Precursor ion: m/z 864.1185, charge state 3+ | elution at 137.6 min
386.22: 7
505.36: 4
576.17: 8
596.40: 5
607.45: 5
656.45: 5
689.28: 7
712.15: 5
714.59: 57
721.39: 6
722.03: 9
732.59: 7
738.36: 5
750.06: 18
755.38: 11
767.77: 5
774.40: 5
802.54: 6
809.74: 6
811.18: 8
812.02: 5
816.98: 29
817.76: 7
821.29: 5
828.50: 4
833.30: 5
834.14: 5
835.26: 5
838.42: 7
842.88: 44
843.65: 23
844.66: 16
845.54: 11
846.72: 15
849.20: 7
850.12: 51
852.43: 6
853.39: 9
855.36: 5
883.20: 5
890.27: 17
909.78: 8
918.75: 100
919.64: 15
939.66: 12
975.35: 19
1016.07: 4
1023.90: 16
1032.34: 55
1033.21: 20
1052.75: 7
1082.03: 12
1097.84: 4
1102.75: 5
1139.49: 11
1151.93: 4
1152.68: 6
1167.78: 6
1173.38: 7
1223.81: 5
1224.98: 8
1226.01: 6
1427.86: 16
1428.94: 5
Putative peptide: (carb)-VGNDVNIGPFAHIRPDSVIGNEVK (doubtful)
Neutral mass: 2589.334 Da
Annotated peaks:
mz,ion
732.59,y13^2
890.27,y16^2
918.75,y17^2
975.35,y18^2
1032.34,y19^2
1082.03,y20^2
1139.49,y21^2
816.98,y23^3
755.38,b7
689.28,b13^2
1173.38,b22^2
828.50,y8-NH3
738.36,b7-NH3

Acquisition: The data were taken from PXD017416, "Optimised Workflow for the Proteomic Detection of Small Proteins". Sample: Bacillus subtilis subsp. subtilis str. 168. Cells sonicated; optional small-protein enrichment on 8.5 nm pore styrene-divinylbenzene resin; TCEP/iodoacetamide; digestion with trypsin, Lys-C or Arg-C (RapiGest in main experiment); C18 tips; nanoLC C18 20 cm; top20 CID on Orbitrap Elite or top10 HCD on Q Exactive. Conditions of this sample: strain: 168 trp+; material: cells; extract: Lys-C digest; method: LTQ Orbitrap Elite, CID. Cleavage enzyme: trypsin. Fragmented using CID. The fragment scans are low resolution (about ±0.5 m/z).